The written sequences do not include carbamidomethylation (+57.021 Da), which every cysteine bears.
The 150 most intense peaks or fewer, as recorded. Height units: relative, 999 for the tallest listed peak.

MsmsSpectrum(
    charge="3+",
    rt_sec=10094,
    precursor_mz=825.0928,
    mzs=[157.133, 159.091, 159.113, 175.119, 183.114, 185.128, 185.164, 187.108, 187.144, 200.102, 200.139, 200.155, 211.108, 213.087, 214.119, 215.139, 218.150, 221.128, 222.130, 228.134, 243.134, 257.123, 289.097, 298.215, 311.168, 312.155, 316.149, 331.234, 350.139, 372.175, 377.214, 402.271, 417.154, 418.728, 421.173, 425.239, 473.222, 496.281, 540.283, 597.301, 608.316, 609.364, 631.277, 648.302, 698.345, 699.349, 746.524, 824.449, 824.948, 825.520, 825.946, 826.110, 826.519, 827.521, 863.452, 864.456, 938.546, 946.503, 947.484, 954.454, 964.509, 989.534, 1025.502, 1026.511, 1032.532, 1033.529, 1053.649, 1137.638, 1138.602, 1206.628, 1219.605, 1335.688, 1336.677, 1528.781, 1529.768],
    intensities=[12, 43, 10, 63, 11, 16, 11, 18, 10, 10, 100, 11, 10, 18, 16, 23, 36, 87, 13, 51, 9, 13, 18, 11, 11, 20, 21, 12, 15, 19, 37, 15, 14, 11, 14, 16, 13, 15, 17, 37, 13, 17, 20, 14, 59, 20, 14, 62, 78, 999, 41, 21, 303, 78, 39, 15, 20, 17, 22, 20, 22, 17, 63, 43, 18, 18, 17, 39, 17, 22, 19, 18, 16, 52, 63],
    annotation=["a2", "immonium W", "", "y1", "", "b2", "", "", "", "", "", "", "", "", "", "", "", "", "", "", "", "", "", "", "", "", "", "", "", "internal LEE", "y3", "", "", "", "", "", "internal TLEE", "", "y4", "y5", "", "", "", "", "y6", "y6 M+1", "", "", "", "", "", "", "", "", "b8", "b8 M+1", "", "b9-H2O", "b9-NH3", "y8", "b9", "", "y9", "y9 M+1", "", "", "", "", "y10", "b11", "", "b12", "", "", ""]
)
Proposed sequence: ALAHGQWVTLEELAQQTGYTTR
Confidence: very likely
Lower-ranked matches: none in contention
Modifications: none
Molecular formula: C109H169N31O35
Error: +6.8 ppm
Explained intensity: 20%
Source protein: Uncharacterized protein (PA3515, Q9HY94)
Position in protein: 43-64
Species: Pseudomonas aeruginosa

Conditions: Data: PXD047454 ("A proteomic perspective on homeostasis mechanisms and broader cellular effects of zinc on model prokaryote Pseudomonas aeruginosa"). Organism(s): Pseudomonas aeruginosa PAO1. Conditions of this sample: material: cells; medium: M9 minimal medium; time: 16 h (mid-log phase). Enzyme: trypsin. Analysis was carried out on Q Exactive.